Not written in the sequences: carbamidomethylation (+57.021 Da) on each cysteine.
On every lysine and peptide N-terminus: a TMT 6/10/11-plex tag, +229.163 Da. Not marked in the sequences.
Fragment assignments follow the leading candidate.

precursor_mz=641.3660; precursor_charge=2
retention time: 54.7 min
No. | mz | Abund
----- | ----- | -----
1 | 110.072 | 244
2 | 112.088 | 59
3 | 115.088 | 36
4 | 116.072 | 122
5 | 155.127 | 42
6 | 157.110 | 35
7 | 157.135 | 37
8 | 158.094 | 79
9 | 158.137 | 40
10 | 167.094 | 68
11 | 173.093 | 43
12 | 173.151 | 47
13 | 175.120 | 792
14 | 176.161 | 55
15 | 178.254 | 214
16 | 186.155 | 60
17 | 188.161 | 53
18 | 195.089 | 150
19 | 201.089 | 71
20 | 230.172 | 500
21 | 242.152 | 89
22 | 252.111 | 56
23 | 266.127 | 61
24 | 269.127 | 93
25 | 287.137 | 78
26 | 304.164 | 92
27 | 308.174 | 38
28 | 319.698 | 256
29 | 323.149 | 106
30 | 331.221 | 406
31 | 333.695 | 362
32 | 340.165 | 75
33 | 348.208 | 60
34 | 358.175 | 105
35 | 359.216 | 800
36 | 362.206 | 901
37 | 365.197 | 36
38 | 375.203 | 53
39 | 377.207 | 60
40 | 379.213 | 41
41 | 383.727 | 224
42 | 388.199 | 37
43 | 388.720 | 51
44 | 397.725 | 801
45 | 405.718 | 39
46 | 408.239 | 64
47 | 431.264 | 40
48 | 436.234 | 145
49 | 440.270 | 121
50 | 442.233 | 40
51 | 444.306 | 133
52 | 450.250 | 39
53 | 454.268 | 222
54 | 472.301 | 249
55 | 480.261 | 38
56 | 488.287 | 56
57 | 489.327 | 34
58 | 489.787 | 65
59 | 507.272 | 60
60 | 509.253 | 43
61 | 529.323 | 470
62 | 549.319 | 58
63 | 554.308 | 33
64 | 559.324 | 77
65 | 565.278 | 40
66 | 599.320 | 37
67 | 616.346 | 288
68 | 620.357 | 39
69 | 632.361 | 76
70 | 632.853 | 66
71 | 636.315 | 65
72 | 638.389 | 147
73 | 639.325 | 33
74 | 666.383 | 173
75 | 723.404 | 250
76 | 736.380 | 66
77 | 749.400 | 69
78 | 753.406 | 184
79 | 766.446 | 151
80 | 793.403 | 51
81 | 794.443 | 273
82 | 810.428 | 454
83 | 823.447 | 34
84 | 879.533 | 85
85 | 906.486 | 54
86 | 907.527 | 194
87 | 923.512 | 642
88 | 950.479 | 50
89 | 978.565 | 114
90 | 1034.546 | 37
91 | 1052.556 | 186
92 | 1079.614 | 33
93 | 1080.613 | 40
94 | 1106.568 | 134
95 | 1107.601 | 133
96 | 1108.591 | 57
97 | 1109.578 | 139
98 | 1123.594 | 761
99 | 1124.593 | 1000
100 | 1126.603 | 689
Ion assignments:
110.072 imm. H
112.088 imm. R-NH3
157.110 y1-H2O
158.094 y1-NH3
167.094 GH-CO internal
173.093 AE-CO internal
175.120 y1
195.089 GH internal
201.089 AE internal
230.172 tag ion
242.152 GAL internal
252.111 GHG internal
266.127 HGA internal
287.137 y2-NH3
304.164 y2
308.174 IGH internal
323.149 GHGA internal
331.221 a1
358.175 y3-NH3
359.216 b1
362.206 b5++
365.197 IGHG internal
375.203 y3
377.207 y7++
379.213 HGAL internal
388.720 b6-H2O++
397.725 b6++
405.718 y8++
444.306 a2
454.268 b7++
472.301 b2
488.287 y4
489.787 b8++
529.323 b3
554.308 b9++
559.324 y5
599.320 y6-NH3
616.346 y6
632.361 prec-H2O++
632.853 prec-NH3++
638.389 a4
666.383 b4
723.404 b5
736.380 y7-NH3
753.406 y7
766.446 a6
793.403 y8-NH3
794.443 b6
810.428 y8
879.533 a7
906.486 y9-NH3
907.527 b7
923.512 y9
978.565 b8
1079.614 a9
1080.613 a9 isotope
1107.601 b9
Suggested sequence: EIGHGALAER
Conf.: high, 99%
Alternatives: none in contention
PTMs: only the fixed ones
Calculated mass: 1280.7040 Da
Error: +10.5 ppm
Matched intensity: 65%
Bonds covered: 9 of 9
Taxon: Desulfitobacterium hafniense
Observed mass: 1280.717 Da
Residues the ladder does not order: none

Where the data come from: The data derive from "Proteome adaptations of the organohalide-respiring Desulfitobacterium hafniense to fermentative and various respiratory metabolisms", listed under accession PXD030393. Sampled organism(s): Desulfitobacterium hafniense DCB-2. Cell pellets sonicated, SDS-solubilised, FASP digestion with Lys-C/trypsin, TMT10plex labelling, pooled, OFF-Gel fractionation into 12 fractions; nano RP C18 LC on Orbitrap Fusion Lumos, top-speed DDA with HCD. Sample conditions: strain: DCB-2; material: cells; extract: OFF-Gel peptide fraction; fraction: 04. The sample was digested using trypsin. Acquisition: HCD on Orbitrap Fusion Lumos.